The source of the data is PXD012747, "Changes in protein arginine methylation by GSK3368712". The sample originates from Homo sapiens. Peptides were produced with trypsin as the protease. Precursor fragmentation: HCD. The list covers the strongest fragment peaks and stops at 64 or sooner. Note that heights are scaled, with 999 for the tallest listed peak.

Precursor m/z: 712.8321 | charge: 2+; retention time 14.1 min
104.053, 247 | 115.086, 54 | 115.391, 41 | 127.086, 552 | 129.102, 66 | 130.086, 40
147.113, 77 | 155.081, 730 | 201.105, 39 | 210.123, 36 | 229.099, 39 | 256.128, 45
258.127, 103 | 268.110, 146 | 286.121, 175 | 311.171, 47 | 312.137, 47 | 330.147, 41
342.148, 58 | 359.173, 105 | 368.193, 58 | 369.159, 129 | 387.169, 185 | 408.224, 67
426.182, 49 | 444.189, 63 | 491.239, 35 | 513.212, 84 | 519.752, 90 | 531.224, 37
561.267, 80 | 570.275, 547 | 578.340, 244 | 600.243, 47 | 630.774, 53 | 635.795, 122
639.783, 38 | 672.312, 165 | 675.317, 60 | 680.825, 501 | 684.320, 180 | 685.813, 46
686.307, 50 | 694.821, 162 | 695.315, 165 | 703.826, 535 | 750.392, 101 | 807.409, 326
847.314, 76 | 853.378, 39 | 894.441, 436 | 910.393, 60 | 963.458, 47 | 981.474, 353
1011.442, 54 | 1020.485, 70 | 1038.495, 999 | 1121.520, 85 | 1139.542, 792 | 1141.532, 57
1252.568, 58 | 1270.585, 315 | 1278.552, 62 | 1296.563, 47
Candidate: GPMTGSSGGDR(me)GGFK 0.99
PTMs: methylation on R11 | Elemental formula: C58H93N19O21S | Intensity explained: 82% | Bond coverage: 11 of 14 | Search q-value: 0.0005 | Protein: TATA-binding protein-associated factor 2N (TAF15, Q92804) | Position in protein: 196-210 | Organism: Homo sapiens | Observed mass: 1423.650 Da | Order not shown by the fragments: G9-D10, G12-F14
Marked peaks:
| m/z | ion |
|---|---|
| 1038.50 | y11+ |
| 1139.54 | y12+ |
| 155.08 | b2+ |
| 127.09 | a2+ |
| 570.28 | y12++ |
| 703.83 | precursor-H2O++ |
| 894.44 | y9+ |
| 981.47 | y10+ |
| 807.41 | y8+ |
| 1270.59 | y13+ |
| 104.05 | Imm-M |
| 578.34 | y5+ |
| 387.17 | b4+ |
| 684.32 | y14++ |
| 286.12 | b3+ |
| 268.11 | b3-H2O+ |
| 369.16 | b4-H2O+ |
| 635.80 | y13++ |
| 359.17 | a4+ |
| 258.13 | a3+ |
| 750.39 | y7+ |
| 519.75 | y11++ |
| 513.21 | b6-H2O+ |
| 561.27 | y12-H2O++ |
| 147.11 | y1+ |
| 1020.49 | y11-H2O+ |
| 408.22 | y4+ |
| 129.10 | y1-H2O+ |
| 444.19 | b5+ |
| 1278.55 | b14+ |
| 675.32 | y14-H2O++ |
| 1252.57 | y13-H2O+ |
| 630.77 | b14-H2O++ |
| 426.18 | b5-H2O+ |
| 600.24 | b7-H2O+ |
| 963.46 | y10-H2O+ |
| 312.14 | PMT-H2O internal |
| 330.15 | PMT internal |
| 130.09 | y1-NH3+ |
| 201.11 | PM-CO internal |
| 229.10 | PM internal |
| 639.78 | b14++ |
| 531.22 | b6+ |
| 491.24 | y10++ |